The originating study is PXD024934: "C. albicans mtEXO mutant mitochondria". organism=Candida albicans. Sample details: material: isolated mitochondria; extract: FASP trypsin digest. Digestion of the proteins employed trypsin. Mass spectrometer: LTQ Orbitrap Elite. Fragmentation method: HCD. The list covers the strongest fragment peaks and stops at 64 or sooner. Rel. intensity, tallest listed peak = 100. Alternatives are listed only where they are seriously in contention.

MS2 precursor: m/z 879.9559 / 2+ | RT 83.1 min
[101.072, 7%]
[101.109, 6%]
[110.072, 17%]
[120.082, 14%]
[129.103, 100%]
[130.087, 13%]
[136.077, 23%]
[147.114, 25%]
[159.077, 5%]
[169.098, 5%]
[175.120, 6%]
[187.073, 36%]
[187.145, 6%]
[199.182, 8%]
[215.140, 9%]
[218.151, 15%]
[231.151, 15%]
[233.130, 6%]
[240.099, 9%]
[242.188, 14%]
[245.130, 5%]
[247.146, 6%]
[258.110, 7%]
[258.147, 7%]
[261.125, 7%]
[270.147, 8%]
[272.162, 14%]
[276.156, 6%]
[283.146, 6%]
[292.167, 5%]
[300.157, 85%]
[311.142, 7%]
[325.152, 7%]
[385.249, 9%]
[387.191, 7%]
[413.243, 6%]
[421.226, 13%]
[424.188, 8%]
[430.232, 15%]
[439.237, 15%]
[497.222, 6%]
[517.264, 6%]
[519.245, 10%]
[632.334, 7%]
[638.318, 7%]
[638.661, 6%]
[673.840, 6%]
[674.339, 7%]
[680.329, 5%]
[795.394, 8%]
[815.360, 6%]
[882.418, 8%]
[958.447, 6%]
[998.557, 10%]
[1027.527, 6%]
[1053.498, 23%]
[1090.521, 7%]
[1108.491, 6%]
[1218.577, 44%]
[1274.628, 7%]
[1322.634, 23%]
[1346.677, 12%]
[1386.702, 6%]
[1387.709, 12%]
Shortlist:
1) GELIKPYYYLDQEK [confident]
PTMs: none
Chemical formula: C83H123N17O25
Share of listed intensity explained: 55%
Backbone bonds with an ion: 9 of 13
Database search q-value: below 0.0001
Species: Candida albicans
Residues the ladder does not order: G1-E2, P6-Y8, D11-Q12
Assignments:
129.103	y1-H2O
300.157	b3
1218.577	y9
187.073	b2
147.114	y1
136.077	Imm-Y
272.162	a3
130.087	y1-NH3
1346.677	y10
519.245	y4
385.249	a4
795.394	y6
424.188	internal PYY
101.072	Imm-Q
632.334	y5
387.191	y3-NH3
258.147	y2-H2O
674.339	y10++ isotope
101.109	Imm-K
673.840	y10++
413.243	b4
276.156	y2
159.077	a2
Probable co-eluting peptide: KYFPATPFEYSPDAK [z=2] - y2 218.151, b2 292.167, y4 430.232, b3 439.237, y5 517.264, y6 680.329, y9 1053.498, y12 1322.634